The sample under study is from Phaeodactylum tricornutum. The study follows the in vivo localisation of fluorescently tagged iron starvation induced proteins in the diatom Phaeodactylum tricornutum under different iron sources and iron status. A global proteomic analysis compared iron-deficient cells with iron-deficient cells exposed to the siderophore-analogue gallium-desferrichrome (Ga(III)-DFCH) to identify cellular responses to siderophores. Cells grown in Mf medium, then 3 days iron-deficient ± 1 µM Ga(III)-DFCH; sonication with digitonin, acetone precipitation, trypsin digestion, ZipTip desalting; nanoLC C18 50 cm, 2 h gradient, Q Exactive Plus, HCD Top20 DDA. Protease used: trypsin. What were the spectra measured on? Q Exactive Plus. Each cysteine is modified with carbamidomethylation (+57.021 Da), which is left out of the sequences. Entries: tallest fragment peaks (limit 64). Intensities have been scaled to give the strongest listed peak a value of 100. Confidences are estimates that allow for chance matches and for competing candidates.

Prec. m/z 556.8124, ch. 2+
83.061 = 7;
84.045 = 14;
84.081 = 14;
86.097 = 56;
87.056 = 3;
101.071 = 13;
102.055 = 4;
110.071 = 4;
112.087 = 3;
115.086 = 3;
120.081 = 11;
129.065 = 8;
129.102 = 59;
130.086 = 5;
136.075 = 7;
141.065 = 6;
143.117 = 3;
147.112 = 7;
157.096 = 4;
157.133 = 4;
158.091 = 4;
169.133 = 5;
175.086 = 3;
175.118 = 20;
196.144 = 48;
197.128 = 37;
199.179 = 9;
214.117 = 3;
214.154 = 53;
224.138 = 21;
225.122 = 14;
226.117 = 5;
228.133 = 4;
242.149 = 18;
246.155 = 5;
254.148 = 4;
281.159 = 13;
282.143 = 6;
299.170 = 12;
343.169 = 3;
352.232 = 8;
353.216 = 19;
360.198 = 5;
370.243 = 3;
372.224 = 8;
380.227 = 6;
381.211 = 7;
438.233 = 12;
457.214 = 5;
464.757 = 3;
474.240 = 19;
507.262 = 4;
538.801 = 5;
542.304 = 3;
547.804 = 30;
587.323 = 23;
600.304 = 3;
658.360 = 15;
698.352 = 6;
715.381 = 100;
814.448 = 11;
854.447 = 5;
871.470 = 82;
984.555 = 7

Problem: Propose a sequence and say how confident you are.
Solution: QLGVGALNNAR (confident, 99%)

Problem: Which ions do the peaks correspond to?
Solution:
175.118: y1
246.155: y2
360.198: y3
474.240: y4
587.323: y5
658.360: y6
715.381: y7
814.448: y8
871.470: y9
984.555: y10
242.149: b2
299.170: b3
158.091: y1-17
343.169: y3-17
457.214: y4-17
698.352: y7-17
854.447: y9-17
224.138: b2-18
225.122: b2-17
281.159: b3-18
282.143: b3-17
380.227: b4-18
381.211: b4-17
438.233: b5-17
101.071: a1
214.154: a2
547.804: precursor-18^2+
129.065: int GA
129.102: int GV-28
157.096: int GV
214.117: int GVG
228.133: int LN
84.045: immonium Q-17
86.097: immonium L/I
87.056: immonium N
112.087: immonium R-17